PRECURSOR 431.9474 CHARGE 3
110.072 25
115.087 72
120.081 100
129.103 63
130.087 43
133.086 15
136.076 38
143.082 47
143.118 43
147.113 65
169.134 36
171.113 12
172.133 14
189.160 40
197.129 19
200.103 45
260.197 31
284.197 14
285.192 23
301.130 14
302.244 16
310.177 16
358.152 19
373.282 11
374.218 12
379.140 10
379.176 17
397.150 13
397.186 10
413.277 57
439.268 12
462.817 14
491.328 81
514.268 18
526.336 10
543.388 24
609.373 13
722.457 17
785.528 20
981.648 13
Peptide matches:
- AAGLPVK[+114.0429]GIILK	0.99
Modified residues: a diglycine remnant of ubiquitin on K7; Elemental formula: C60H108N16O15; Theoretical neutral mass: 1292.8180 Da; Bond coverage: 8 of 11; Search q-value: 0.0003; Taxon: Homo sapiens
Fragment annotation: {"491.328": "y8++", "115.087": "a2", "147.113": "y1", "129.103": "y1-H2O", "143.082": "b2", "200.103": "b3", "130.087": "y1-NH3", "260.197": "y2", "543.388": "y5", "785.528": "y6", "722.457": "int. PVK[+114.0429]GII", "284.197": "int. GII", "981.648": "y8", "609.373": "int. PVK[+114.0429]GI", "439.268": "int. PVK[+114.0429]", "373.282": "y3", "526.336": "int. K[+114.0429]GII"}

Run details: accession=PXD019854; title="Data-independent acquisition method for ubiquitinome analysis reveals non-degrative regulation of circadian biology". Sample origin: Homo sapiens. Experimental condition: strain: U2OS; material: cells; treatment: MG132 (proteasome inhibitor); dose: 10 µM; time: 4 h; medium: DMEM with 10% fetal bovine serum; extract: diGly (K-ε-GG) antibody enrichment; fraction: pool P2. Proteins were cut into peptides with trypsin. Recorded with HCD fragmentation (instrument: Q Exactive).